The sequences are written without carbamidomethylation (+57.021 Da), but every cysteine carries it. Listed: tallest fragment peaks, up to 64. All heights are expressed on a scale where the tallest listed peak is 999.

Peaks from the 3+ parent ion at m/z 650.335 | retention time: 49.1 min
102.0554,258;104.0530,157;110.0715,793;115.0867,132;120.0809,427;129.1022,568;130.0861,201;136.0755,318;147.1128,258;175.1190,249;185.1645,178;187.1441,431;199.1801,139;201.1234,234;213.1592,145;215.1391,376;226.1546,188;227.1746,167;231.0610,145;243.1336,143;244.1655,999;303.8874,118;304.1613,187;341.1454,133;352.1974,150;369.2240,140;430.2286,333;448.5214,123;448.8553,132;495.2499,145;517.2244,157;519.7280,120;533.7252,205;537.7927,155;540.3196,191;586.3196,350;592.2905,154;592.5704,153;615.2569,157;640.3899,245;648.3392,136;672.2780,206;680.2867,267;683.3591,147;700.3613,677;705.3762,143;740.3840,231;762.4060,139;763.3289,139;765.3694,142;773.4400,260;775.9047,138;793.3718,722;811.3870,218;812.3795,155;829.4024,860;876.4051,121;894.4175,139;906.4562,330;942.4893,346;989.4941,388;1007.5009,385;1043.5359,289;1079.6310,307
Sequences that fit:
1) N[Deamidated]DTGKYILTIENGVGEPK (confidence 98%)
Protein match: Titin (TTN, Q8WZ42)
Position in protein: 28264-28281
Neutral mass: 1947.983 Da
Residues whose order the peaks leave open: N1-D2, T3-K5, G13-V14, G15-E16
Matched peaks:
* 244.1655 = y2
* 829.4024 = y8
* 793.3718 = b7
* 700.3613 = y7
* 129.1022 = y1-H2O
* 187.1441 = internal-LT-CO
* 989.4941 = b9-H2O
* 1007.5009 = b9
* 215.1391 = internal-LT
* 586.3196 = y6
* 942.4893 = y9
* 430.2286 = y4
* 906.4562 = b8
* 136.0755 = imm Y
* 1043.5359 = y10
* 680.2867 = b6
* 102.0554 = imm E
* 147.1128 = y1
* 811.3870 = y8-H2O
* 130.0861 = y1-NH3
* 226.1546 = y2-H2O
* 227.1746 = internal-IL
* 517.2244 = b5
* 812.3795 = y8-NH3
* 231.0610 = b2
* 495.2499 = b9-H2O 2+
* 243.1336 = internal-IE
* 199.1801 = internal-IL-CO

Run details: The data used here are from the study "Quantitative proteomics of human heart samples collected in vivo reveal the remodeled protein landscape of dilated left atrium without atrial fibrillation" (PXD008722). The sample was obtained from Homo sapiens. The protease used was trypsin. Fragmentation: HCD; instrument: Q Exactive.